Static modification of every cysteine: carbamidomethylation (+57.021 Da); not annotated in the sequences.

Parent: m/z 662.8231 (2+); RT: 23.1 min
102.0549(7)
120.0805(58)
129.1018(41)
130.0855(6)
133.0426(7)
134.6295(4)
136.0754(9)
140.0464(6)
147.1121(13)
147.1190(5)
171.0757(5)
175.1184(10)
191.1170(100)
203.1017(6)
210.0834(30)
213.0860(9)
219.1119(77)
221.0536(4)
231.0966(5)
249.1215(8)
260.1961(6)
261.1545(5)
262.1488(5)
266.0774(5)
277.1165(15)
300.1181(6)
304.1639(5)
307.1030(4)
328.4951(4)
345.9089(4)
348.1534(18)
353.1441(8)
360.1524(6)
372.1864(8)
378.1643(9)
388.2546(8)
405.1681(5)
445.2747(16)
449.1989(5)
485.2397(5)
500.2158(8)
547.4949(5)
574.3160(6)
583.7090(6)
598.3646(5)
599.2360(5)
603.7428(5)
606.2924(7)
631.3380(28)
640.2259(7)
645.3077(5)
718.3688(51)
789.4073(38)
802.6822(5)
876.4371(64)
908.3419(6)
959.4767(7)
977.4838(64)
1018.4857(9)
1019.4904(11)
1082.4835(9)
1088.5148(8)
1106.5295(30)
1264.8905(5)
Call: AFETSASGEGGAIK
Probability correct: 99%
Mods: none
Error: +0.7 ppm
Explained intensity: 75%
Cleavages seen: 11 of 13
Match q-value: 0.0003
From protein: Sorbitol dehydrogenase (LOC116290256, A0A6P8HKA1)
Position in protein: 331-344
Observed mass: 1323.632 Da
Order not fixed by the main ion series: A1-F2, G11-A12
Matched peaks:
- a2, 191.1170
- b2, 219.1119
- y10, 876.4371
- y11, 977.4838
- immonium F, 120.0805
- y8, 718.3688
- y1-18, 129.1018
- y9, 789.4073
- y12, 1106.5295
- y7, 631.3380
- b3, 348.1534
- y5, 445.2747
- int(FE), 277.1165
- y1, 147.1121
- int(FET), 378.1643
- int(ET-18), 213.0860
- y12-18, 1088.5148
- int(FE-28), 249.1215
- y4, 388.2546
- y11-18, 959.4767
- immonium E, 102.0549
- y1-17, 130.0855
- int(ET-28), 203.1017
- int(FET-18), 360.1524
- y2, 260.1961
- y6, 574.3160
- int(ET), 231.0966
- b4, 449.1989

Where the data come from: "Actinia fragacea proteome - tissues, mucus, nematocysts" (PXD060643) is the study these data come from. The origin of the sample is Actinia fragacea. Digested with trypsin. The peptides were measured on Q Exactive HF.